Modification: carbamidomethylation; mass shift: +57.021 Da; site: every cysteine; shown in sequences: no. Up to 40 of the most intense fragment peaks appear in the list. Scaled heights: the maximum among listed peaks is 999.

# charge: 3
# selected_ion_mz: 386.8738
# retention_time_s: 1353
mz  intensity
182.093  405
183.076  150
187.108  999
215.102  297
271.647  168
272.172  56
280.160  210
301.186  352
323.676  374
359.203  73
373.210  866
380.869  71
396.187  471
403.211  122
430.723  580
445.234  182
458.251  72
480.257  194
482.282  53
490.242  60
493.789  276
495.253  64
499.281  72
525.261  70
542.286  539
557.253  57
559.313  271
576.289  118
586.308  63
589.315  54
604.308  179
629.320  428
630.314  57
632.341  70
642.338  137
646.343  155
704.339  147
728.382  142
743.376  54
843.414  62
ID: QAVDVSPMRR
Confidence: confident
Could also be: -
Chemical formula: C47H83N17O15S; Precursor error: +1.8 ppm; Cleavages seen: 5 of 9; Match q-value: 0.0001; Source protein: 40S ribosomal protein S5 (LMXM_11_0960, E9ANP0); Species: Leishmania mexicana; Measured neutral mass: 1157.600 Da; Residues whose order the peaks leave open: Q1-A2, P7-R10
Fragment ions: 182.09 b2-H2O | 183.08 b2-NH3 | 187.11 int. VS | 215.10 int. VD | 271.65 y4-NH3(2+) | 280.16 y4(2+) | 323.68 y5(2+) | 373.21 y6(2+) | 380.87 precursor-H2O(3+) | 396.19 b4-H2O | 430.72 y7(2+) | 445.23 y3-NH3 | 480.26 y8(2+) | 495.25 b5-H2O | 542.29 y4-NH3 | 559.31 y4 | 629.32 y5-NH3 | 646.34 y5 | 728.38 y6-NH3 | 843.41 y7-NH3

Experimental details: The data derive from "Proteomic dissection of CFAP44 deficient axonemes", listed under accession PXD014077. Organism(s): Leishmania mexicana MHOM/GT/2001/U1103. Sample details: strain: MHOM/GT/2001/U1103 Cas9 T7; material: flagellar skeletons (axonemes) of promastigotes; genotype: parental (Cas9 T7); extract: detergent- and salt-insoluble flagellar skeleton fraction. Digestion: trypsin. The peptide ions were fragmented by HCD; the mass spectrometer was Q Exactive.